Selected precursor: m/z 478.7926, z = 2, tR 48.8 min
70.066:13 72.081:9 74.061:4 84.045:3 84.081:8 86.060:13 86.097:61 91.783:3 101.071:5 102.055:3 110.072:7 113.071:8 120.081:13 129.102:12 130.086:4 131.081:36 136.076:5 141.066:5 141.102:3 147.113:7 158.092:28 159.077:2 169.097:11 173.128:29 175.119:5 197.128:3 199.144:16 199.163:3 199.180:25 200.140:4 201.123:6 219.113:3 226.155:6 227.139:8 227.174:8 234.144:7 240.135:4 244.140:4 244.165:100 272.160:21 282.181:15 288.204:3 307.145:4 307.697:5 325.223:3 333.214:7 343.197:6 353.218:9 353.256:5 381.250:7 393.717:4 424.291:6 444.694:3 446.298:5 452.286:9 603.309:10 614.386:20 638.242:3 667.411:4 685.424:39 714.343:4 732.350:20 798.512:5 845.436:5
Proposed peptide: ASLAPEKLK
Posterior probability: 0.99
Alternatives: none in contention
Modifications: none | Molecular formula: C43H77N11O13 | Theoretical neutral mass: 955.5702 Da | Organism: Mus musculus | Order taken from the database: A1-S2, P5-L8
Peak assignments: y1 +K = 147.113; y5 = 614.386; y5++ = 307.697; y6 +A = 685.424; y7 +L = 798.512; b2 +AS = 159.077; b3 +L = 272.160; b4 +A = 343.197; y1-H2O = 129.102; y1-NH3 = 130.086; y6-H2O = 667.411; b2-H2O = 141.066; a2 = 131.081; a3 = 244.165; int(AP-CO) = 141.102; int(AP) = 169.097; int(SL-CO) = 173.128; int(SL) = 201.123; int(LAP) = 282.181; immonium P = 70.066; immonium E-H2O = 84.045; immonium K-NH3 = 84.081; immonium L/I = 86.097; immonium E = 102.055

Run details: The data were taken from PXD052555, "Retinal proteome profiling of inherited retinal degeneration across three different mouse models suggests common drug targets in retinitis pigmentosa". The biological material was derived from Mus musculus. Sample conditions: material: retina; genotype: Pde6b rd10 homozygous; health: retinitis pigmentosa model; time: postnatal day 38; setting: dark rearing to postnatal day 28, then cyclic light rearing for 9 days; sex: male. Proteins were cut into peptides with trypsin. Fragmentation was carried out by HCD, with Q Exactive as the instrument.